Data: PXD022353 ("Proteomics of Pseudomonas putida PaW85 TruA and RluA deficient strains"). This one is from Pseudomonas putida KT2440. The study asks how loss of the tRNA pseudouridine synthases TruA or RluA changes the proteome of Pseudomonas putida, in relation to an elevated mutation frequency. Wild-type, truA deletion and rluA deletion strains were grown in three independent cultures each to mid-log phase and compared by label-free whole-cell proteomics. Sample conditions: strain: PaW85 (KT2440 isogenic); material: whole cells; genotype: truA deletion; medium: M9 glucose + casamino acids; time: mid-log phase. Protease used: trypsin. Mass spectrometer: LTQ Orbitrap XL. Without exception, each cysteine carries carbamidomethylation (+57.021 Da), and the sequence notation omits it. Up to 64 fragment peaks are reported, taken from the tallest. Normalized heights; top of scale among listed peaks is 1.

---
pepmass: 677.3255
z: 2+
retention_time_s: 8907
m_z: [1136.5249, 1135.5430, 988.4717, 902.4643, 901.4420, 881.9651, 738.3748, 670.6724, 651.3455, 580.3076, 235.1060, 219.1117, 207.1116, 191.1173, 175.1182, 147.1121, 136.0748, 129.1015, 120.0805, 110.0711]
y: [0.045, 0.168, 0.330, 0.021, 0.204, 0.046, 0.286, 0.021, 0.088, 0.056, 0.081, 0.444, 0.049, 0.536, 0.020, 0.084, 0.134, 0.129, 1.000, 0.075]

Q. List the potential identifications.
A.
1) AFFSYSAGNYVK - 99%

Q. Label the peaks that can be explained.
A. 120.08 [Imm-F] | 191.12 [a2+] | 219.11 [b2+] | 988.47 [y9+] | 738.37 [y7+] | 901.44 [y8+] | 1135.54 [y10+] | 136.07 [Imm-Y] | 129.10 [y1-H2O+] | 651.35 [y6+] | 147.11 [y1+] | 235.11 [internal FS] | 580.31 [y5+] | 207.11 [internal FS-CO]

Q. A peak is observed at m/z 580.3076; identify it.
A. The peak at m/z 580.3076 is y5+: the last 5 residues (GNYVK), charge 1+.

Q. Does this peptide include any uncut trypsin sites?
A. No missed cleavages.

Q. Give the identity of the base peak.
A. The signal at m/z 120.0805 is annotated Imm-F: the immonium ion of phenylalanine.